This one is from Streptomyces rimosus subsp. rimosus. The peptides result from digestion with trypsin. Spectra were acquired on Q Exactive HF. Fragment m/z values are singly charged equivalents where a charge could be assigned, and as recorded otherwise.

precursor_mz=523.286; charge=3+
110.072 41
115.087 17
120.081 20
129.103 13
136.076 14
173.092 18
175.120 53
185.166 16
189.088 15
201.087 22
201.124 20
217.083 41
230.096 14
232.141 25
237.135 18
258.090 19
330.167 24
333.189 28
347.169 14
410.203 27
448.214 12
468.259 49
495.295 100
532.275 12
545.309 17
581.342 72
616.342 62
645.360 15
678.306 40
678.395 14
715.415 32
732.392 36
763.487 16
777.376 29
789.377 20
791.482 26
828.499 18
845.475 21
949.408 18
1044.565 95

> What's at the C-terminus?
Residue: arginine (R).

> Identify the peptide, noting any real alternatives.
RVPDLPLVTEDGTR
Estimated confidence: 99%

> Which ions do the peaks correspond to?
y1 at 175.120; y3 at 333.189; y4 at 448.214; y6 at 678.306; y7 at 777.376; b4 at 468.259; b5 at 581.342; b6 at 678.395; b7 at 791.482; a7 at 763.487; int. VTE at 330.167

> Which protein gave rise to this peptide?
Pentachlorophenol 4-monooxygenase (pcpB4, A0ABY3YST9), residues 402 to 415.